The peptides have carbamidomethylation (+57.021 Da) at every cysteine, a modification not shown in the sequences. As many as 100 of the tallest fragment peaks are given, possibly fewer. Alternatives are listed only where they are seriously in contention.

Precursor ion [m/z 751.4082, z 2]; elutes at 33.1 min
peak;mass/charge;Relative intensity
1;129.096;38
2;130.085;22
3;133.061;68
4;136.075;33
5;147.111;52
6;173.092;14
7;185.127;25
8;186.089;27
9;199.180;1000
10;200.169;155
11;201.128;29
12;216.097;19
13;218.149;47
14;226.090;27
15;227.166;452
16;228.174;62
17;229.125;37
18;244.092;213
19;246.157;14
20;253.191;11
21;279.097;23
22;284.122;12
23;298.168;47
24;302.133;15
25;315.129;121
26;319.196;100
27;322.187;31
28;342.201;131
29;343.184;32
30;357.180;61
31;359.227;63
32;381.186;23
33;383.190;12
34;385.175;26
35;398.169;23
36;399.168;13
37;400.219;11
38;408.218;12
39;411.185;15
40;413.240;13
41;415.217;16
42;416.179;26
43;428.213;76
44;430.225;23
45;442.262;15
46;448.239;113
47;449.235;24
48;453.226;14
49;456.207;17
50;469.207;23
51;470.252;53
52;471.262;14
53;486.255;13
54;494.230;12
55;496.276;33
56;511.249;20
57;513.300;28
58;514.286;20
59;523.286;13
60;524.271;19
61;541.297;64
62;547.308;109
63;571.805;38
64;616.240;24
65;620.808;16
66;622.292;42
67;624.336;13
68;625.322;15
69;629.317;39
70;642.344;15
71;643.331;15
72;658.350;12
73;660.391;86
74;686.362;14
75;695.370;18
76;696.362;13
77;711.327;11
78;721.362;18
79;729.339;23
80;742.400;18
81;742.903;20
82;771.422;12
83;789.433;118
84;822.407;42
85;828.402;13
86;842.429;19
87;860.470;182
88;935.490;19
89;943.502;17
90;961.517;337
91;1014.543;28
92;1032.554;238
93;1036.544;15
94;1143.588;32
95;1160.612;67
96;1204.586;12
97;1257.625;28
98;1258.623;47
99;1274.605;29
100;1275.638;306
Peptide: LIDQATAEIVETAK (0.99)
PTMs: none
Matched intensity: 67%
Backbone bonds with an ion: 12 of 13
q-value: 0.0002
Protein match: Small ribosomal subunit protein uS10 (rpsJ, P0A7R7)
Residues: 17-30
Species: Escherichia coli
Neutral mass: 1500.802 Da
Fragment ions: 130.085 [y1-NH3]; 147.111 [y1]; 173.092 [int. AT]; 199.180 [a2]; 216.097 [int. DQ-CO]; 218.149 [y2]; 244.092 [int. DQ]; 284.122 [int. TAE-H2O]; 302.133 [int. TAE]; 315.129 [int. DQA]; 319.196 [y3]; 342.201 [b3]; 413.240 [int. AEIV]; 415.217 [int. TAEI]; 416.179 [int. DQAT]; 428.213 [int. IDQA]; 430.225 [y4-H2O]; 448.239 [y4]; 513.300 [a5]; 523.286 [b5-H2O]; 524.271 [b5-NH3]; 541.297 [b5]; 547.308 [y5]; 571.805 [y11-H2O²⁺]; 624.336 [b6-H2O]; 625.322 [b6-NH3]; 629.317 [y12-H2O²⁺]; 642.344 [b6]; 660.391 [y6]; 695.370 [b7-H2O]; 742.400 [precursor-H2O²⁺]; 742.903 [precursor-H2O²⁺ M+1]; 771.422 [y7-H2O]; 789.433 [y7]; 842.429 [b8]; 860.470 [y8]; 943.502 [y9-H2O]; 961.517 [y9]; 1014.543 [y10-H2O]; 1032.554 [y10]; 1143.588 [y11-NH3]; 1160.612 [y11]; 1257.625 [y12-H2O]; 1258.623 [y12-NH3]; 1275.638 [y12]

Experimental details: organism=Escherichia coli. The study examines how protein aggregation, especially of energy-related proteins, drives ATP depletion and dormancy in Escherichia coli, and how aggregates mature from liquid-like condensates to solid aggregates during the transition from persister to viable-but-nonculturable state. Insoluble protein aggregates were isolated from cultures and analysed by proteomics; only one run is deposited. The sample: material: cells; extract: insoluble protein aggregates (detergent-washed pellet). Digestion was done with trypsin. Source instrument: Q Exactive HF.